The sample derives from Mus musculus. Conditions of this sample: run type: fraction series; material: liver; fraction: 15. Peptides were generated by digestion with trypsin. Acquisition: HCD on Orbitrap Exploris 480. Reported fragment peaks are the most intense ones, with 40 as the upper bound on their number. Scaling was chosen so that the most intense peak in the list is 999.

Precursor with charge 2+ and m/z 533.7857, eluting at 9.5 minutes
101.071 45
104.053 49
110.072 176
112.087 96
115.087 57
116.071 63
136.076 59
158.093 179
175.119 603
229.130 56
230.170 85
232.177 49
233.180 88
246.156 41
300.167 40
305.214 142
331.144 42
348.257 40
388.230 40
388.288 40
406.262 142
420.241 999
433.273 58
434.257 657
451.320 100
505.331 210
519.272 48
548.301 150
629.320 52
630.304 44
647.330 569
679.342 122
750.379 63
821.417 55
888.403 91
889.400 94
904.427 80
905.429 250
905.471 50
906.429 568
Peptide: [+304.2071]-DQMAAAR
Estimated probability: 0.99
Close rivals: none
Elemental formula: C37[13C]7H76N12[15N]2O14S
Monoisotopic mass: 1065.5562 Da
Bond coverage: 6 of 6
Protein match: Catenin alpha-1 (Ctnna1, P26231)
Protein's organism: Mus musculus
Measured neutral mass: 1065.557 Da
Ion assignments: imm. Q 101.071, imm. M 104.053, imm. R-NH3 112.087, y(1)-NH3 158.093, y(1) 175.119, y(2)-NH3 229.130, y(2) 246.156, y(3)-NH3 300.167, tag ion 305.214, internal QMA 331.144, y(4) 388.230, b(1) 420.241, y(5) 519.272, b(2) 548.301, y(6)-NH3 630.304, y(6) 647.330, b(3) 679.342, b(4) 750.379, b(5) 821.417